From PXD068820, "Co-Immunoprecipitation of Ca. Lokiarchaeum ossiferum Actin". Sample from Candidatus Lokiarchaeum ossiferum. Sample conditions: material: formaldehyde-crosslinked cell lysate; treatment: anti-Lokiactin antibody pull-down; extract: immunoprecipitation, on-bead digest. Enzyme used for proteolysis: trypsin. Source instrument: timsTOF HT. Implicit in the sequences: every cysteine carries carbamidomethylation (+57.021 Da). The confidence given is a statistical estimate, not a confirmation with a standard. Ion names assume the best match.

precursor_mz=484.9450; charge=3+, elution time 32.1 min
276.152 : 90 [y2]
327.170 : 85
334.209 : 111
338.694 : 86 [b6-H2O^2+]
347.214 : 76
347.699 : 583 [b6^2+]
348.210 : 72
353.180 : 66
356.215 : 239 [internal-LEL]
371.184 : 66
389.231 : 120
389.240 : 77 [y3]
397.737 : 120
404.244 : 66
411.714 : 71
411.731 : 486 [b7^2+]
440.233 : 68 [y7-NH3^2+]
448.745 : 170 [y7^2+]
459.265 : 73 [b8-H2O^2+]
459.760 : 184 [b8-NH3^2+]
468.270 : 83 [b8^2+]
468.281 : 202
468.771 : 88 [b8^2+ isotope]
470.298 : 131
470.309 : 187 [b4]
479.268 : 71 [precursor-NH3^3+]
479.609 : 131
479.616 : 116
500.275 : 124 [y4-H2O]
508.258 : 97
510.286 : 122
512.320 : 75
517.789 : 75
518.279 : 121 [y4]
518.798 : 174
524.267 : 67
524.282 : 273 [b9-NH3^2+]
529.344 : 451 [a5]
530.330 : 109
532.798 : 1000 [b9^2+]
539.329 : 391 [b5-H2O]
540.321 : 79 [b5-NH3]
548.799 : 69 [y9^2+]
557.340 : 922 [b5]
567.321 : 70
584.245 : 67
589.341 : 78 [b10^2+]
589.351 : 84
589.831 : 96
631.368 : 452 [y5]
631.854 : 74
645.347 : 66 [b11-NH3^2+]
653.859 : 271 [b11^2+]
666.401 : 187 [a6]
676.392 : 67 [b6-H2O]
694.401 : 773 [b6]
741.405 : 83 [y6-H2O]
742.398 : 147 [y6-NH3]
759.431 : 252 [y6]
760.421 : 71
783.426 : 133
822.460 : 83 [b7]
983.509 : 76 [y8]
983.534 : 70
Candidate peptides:
1. RSLLSHQLELEK (confidence 99%)
From protein: Tetratricopeptide repeat protein (NEF87_004034, A0ABY6HYW2); Residues: 1223-1234; Taxon: Candidatus Lokiarchaeum; Measured neutral mass: 1451.813 Da; Stretches of unproven order: R1-L3